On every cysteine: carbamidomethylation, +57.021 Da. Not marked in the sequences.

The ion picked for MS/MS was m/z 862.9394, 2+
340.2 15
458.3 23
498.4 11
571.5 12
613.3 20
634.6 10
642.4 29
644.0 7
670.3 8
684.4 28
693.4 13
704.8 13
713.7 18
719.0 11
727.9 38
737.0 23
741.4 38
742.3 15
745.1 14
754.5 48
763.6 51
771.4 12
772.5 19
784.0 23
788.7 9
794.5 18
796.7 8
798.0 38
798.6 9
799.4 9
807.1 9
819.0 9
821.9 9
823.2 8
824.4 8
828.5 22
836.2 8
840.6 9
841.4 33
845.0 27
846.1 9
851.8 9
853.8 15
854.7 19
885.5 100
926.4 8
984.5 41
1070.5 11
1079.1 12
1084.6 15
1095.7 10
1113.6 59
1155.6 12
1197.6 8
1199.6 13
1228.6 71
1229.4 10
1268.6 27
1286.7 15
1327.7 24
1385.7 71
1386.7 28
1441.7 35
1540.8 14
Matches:
  SLVLDSALDRESVSAY [firm, 98%]
Modifications: none | Calculated mass: 1723.8628 Da | Mass error: +0.8 ppm | Matched intensity: 20% | Cleavages seen: 8 of 15 | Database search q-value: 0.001 | Order taken from the database: S1-V3, L4-D5, S6-L8, D9-R10, A15-Y16
Peak labels:
mz,ion
340.2,y3
644.0,b12²⁺
713.7,y13²⁺
737.0,b14²⁺
799.4,b8
853.8,prec-H2O²⁺
926.4,y8
1070.5,b10
1197.6,y11
1199.6,b11
1268.6,b12-H2O
1286.7,b12
1385.7,b13
1386.7,b13 13C

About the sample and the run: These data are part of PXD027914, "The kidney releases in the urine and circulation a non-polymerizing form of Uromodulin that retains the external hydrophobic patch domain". Species: Homo sapiens. Recorded for this sample: method: Orbitrap Fusion Lumos, chymotrypsin digest, CID. The sample was digested using chymotrypsin. The data were collected using CID fragmentation. Low-resolution MS/MS; allow 0.5 m/z on fragment masses.